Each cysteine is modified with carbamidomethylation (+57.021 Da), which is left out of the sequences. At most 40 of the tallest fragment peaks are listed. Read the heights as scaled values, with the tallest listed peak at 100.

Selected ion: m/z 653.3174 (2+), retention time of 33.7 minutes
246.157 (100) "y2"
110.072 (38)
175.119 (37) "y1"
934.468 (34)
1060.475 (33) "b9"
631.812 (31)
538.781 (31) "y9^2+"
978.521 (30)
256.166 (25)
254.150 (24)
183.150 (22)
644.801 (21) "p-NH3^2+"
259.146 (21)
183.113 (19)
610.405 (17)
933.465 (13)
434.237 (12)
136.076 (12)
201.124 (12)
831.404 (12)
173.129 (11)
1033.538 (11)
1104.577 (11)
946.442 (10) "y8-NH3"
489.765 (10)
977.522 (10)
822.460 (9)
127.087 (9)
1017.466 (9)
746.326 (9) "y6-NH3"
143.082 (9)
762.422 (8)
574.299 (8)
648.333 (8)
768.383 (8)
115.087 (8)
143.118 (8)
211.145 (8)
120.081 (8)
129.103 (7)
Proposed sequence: (carb)-ADLSIMDRDAR
Probability correct: 0.35
Neutral mass: 1304.620 Da

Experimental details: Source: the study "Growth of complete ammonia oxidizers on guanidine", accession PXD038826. organism=Candidatus Nitrospira inopinata. Enzyme: trypsin. The mass spectrometer used was Q Exactive HF, with HCD as the fragmentation method.